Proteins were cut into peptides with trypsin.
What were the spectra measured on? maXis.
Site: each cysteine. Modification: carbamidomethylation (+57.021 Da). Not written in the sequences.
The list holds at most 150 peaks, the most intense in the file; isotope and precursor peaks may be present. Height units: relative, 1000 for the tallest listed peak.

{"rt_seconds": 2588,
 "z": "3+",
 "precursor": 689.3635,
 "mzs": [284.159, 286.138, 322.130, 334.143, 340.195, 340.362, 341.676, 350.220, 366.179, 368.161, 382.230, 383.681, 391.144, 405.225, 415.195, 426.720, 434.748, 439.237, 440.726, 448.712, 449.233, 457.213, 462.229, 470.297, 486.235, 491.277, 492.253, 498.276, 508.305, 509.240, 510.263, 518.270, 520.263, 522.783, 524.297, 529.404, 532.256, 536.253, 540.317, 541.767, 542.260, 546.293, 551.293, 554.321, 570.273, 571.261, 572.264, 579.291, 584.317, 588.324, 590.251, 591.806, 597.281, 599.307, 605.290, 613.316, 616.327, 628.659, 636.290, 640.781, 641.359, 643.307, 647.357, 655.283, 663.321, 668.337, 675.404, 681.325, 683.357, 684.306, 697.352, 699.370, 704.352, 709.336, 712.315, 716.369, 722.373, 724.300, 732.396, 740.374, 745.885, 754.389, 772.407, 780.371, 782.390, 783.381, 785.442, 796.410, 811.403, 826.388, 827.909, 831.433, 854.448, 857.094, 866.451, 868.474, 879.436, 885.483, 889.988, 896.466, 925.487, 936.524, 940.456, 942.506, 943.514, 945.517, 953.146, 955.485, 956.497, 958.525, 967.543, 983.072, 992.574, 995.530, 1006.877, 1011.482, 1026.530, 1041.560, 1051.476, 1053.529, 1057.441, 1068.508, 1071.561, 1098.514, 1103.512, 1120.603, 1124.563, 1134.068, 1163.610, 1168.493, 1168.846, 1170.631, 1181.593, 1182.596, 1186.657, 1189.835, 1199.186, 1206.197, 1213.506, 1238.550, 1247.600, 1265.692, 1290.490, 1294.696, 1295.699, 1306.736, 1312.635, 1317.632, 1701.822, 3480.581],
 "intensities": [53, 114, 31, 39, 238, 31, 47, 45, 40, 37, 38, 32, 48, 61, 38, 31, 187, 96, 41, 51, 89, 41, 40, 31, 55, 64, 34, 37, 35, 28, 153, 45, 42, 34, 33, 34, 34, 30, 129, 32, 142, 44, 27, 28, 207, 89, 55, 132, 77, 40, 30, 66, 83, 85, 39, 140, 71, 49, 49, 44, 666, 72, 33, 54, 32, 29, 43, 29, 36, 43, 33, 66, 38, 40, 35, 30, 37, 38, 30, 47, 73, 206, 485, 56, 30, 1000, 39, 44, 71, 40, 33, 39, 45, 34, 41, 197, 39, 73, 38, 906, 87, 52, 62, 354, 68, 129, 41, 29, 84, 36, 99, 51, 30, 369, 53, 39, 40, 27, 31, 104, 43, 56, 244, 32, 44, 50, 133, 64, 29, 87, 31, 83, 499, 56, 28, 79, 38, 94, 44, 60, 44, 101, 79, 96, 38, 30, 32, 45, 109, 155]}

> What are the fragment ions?
334.143 int(MTT), 340.195 y3, 350.220 b3, 366.179 int(IHD), 383.681 b7-NH3²⁺, 498.276 b9²⁺, 540.317 y5, 551.293 a5, 579.291 b5, 641.359 y6, 683.357 parent-H2O³⁺, 704.352 b13-H2O²⁺, 709.336 b6-NH3, 754.389 y7-H2O, 772.407 y7, 783.381 b7, 868.474 a8, 879.436 b8-NH3, 885.483 y8, 896.466 b8, 942.506 y9, 943.514 y9+i, 967.543 a9, 995.530 b9, 1053.529 y10-H2O, 1071.561 y10, 1124.563 b10, 1163.610 b11-H2O, 1170.631 y11, 1181.593 b11, 1182.596 b11+i, 1265.692 y12-H2O, 1294.696 b12, 1295.699 b12+i

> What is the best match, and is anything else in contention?
* VIHDNFGIVEGLMTTVHAI, very strong, 99%

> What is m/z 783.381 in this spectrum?
mz=783.381; ion=b7; description=the first 7 residues (VIHDNFG), charge 1+

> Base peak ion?
m/z 783.381 = b7; the first 7 residues (VIHDNFG), charge 1+.